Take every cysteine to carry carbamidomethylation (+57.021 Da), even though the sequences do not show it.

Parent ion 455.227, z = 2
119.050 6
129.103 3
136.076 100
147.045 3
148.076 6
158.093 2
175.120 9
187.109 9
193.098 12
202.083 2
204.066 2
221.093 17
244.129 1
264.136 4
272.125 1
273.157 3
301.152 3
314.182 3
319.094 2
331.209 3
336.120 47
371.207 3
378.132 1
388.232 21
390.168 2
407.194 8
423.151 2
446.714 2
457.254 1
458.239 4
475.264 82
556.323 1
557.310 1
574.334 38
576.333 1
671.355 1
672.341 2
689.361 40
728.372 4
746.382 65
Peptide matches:
* YGDVSGGVR: 99%
Mods: none
Elemental formula: C38H60N12O14
Share of listed intensity explained: 91%
Bonds covered: 7 of 8
Organism: Homo sapiens
Measured neutral mass: 908.439 Da
Residues whose order the peaks leave open: G7-V8
Fragment ions:
- imm. Y, 136.076
- y1-NH3, 158.093
- y1, 175.120
- int. VS, 187.109
- a2, 193.098
- int. SGG, 202.083
- b2, 221.093
- int. VSG, 244.129
- int. GDV, 272.125
- int. VSGG, 301.152
- y3-NH3, 314.182
- y3, 331.209
- b3, 336.120
- y4-NH3, 371.207
- y4, 388.232
- p-NH3 2+, 446.714
- y5-H2O, 457.254
- y5-NH3, 458.239
- y5, 475.264
- y6-H2O, 556.323
- y6-NH3, 557.310
- y6, 574.334
- y7-H2O, 671.355
- y7-NH3, 672.341
- y7, 689.361
- y8-H2O, 728.372
- y8, 746.382

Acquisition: The sample was prepared from Homo sapiens. The method of fragmentation was HCD.